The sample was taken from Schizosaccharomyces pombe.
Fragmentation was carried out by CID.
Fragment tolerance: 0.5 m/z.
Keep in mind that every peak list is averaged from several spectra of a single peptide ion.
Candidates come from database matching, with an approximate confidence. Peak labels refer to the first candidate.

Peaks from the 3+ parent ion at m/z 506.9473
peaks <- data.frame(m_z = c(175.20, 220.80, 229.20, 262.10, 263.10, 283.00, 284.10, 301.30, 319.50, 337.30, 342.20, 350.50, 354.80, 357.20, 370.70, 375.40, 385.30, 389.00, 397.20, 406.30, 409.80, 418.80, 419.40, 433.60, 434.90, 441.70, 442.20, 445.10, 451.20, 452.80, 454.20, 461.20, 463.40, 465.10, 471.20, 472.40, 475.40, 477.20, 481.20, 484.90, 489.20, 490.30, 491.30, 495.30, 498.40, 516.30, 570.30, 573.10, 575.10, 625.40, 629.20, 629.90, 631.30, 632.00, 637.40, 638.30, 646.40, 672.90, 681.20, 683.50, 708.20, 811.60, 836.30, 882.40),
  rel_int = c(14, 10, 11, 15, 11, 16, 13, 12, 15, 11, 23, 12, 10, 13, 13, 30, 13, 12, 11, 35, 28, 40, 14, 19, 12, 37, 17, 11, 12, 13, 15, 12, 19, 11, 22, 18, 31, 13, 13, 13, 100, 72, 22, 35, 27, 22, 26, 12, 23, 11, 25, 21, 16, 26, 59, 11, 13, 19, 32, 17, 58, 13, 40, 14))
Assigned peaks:
* 175.20 = y1
* 262.10 = y2
* 375.40 = y3
* 637.40 = y5
* 708.20 = y6
* 836.30 = y7
* 418.80 = y7 2+
* 475.40 = y8 2+
* 575.10 = y10 2+
* 631.30 = y11 2+
* 681.20 = y12 2+
* 570.30 = b6
* 683.50 = b7
* 342.20 = b7 2+
* 811.60 = b8
* 406.30 = b8 2+
* 882.40 = b9
* 441.70 = b9 2+
* 573.10 = b11 2+
* 672.90 = b13 2+
* 357.20 = y3-H2O
* 481.20 = b5-H2O
* 638.30 = y5 13C
Best hit: SAVLQALQAFDLSR
Confidence: 0.99
Modifications: none; Formula: C67H111N19O21; Theoretical neutral mass: 1517.8202 Da; Bond coverage: 10 of 13; Species: Schizosaccharomyces pombe; Order taken from the database: S1-A2, Q5-A6, F10-D11